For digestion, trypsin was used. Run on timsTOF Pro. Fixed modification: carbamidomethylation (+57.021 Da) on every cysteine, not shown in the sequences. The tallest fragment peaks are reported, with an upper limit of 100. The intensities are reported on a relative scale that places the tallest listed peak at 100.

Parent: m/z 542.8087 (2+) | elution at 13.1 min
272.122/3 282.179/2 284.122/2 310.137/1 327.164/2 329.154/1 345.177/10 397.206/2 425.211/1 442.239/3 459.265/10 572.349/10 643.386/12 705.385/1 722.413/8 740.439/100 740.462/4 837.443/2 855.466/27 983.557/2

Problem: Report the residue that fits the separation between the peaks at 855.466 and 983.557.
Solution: The residue mass of lysine (K) is 128.095, which matches the gap of 128.091.

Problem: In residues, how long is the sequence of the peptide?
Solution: Peptide length = 10 residues.

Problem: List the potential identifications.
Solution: TKDPAILGNR
Posterior probability: 0.99
Next best: none found

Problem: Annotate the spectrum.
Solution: 282.179 [PAI internal]; 284.122 [DPA internal]; 327.164 [b3-18]; 329.154 [y3-17]; 345.177 [b3]; 397.206 [DPAI internal]; 442.239 [y4-17]; 459.265 [y4]; 572.349 [y5]; 643.386 [y6]; 740.439 [y7]; 855.466 [y8]; 983.557 [y9]